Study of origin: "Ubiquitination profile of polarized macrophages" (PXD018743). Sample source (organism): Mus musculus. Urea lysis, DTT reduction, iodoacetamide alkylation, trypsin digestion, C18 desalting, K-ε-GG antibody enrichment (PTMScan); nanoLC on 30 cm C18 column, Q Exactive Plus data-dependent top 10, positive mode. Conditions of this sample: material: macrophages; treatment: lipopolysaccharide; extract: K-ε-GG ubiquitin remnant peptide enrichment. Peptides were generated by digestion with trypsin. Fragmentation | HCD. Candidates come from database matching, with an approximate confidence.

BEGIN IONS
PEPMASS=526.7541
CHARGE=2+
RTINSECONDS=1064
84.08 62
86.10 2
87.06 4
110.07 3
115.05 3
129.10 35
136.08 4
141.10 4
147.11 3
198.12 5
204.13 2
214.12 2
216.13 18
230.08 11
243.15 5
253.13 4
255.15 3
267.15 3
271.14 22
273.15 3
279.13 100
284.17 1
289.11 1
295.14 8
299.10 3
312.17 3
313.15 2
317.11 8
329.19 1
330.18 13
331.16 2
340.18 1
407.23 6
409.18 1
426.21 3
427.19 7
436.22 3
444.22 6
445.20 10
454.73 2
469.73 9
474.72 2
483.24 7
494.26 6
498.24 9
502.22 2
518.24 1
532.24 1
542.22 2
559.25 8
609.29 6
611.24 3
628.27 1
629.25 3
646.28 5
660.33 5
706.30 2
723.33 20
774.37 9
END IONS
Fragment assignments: 84.08 (immonium K-NH3), 87.06 (immonium N), 136.08 (immonium Y), 198.12 (int SK-H2O), 216.13 (int SK), 230.08 (int ND), 279.13 (y2), 299.10 (int NDS-H2O), 312.17 (b2-H2O), 313.15 (b2-NH3), 317.11 (int NDS), 330.18 (b2), 331.16 (int DSK), 407.23 (y3), 426.21 (b3-H2O), 427.19 (b3-NH3), 436.22 (b7++), 444.22 (b3), 445.20 (int NDSK), 474.72 (y7-NH3++), 483.24 (y7++), 494.26 (y4), 518.24 (p-NH3++), 542.22 (b4-NH3), 559.25 (b4), 609.29 (y5), 628.27 (b5-H2O), 629.25 (b5-NH3), 646.28 (b5), 706.30 (y6-NH3), 723.33 (y6), 774.37 (b6)
Potential peptides:
1) SK[+114.0429]NDSKPY [0.99]
Mods: a diglycine remnant of ubiquitin on K2; Chemical formula: C44H69N13O17; Precursor error: +0.2 ppm; Matched intensity: 71%; Cleavages seen: 7 of 7; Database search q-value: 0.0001; Order not shown by the fragments: none